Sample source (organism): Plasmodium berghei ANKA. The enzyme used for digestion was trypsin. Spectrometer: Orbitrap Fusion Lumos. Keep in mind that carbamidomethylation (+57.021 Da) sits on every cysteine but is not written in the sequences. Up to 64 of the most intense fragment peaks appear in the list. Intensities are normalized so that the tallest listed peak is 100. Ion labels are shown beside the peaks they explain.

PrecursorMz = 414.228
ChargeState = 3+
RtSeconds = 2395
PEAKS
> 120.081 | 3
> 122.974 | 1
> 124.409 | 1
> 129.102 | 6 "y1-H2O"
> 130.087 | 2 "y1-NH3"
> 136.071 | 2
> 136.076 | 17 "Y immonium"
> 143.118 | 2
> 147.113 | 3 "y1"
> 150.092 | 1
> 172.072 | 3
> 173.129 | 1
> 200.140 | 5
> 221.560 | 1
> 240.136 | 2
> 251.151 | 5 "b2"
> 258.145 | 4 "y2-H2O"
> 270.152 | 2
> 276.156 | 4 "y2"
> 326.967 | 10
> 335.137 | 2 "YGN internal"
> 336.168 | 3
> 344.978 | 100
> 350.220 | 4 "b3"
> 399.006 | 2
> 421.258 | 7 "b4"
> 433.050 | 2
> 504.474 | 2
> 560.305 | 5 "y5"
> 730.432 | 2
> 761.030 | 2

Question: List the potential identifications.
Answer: IHVAPYGNIEK
Confidence in the match: 99%
Alternative assignments: none close

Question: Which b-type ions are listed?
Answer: b2, b3 and b4.

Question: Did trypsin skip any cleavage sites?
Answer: None were missed.